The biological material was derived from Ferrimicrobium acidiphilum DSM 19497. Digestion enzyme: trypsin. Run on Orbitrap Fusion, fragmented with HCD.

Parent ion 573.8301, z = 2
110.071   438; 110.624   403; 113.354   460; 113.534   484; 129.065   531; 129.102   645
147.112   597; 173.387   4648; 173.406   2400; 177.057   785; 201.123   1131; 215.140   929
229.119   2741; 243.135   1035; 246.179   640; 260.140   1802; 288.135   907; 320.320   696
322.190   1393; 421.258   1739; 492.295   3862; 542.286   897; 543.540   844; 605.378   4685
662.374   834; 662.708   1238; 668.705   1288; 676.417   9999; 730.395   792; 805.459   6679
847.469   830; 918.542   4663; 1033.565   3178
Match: LDLEALAVFR (prob. 99%)
Mods: none | Elemental formula: C53H87N13O15 | Calculated monoisotopic mass: 1145.6445 Da | Precursor error: +1.0 ppm | Intensity explained: 67% | Source protein: Protease synthase and sporulation protein PAI 2 (paiB, A0A0D8FRE6) | Organism: Ferrimicrobium acidiphilum | Stretches of unproven order: F9-R10
Identified fragments:
110.071   438 <?>; 110.624   403 <?>; 113.354   460 <?>; 113.534   484 <?>; 129.065   531 <?>; 129.102   645 <?>
147.112   597 <?>; 173.387   4648 <?>; 173.406   2400 <?>; 177.057   785 <?>; 201.123   1131 <a2+>; 215.140   929 <internal LE-CO>
229.119   2741 <b2+>; 243.135   1035 <internal LE>; 246.179   640 <?>; 260.140   1802 <?>; 288.135   907 <?>; 320.320   696 <?>
322.190   1393 <y2+>; 421.258   1739 <y3+>; 492.295   3862 <y4+>; 542.286   897 <b5+>; 543.540   844 <?>; 605.378   4685 <y5+>
662.374   834 <?>; 662.708   1238 <?>; 668.705   1288 <?>; 676.417   9999 <y6+>; 730.395   792 <?>; 805.459   6679 <y7+>
847.469   830 <?>; 918.542   4663 <y8+>; 1033.565   3178 <y9+>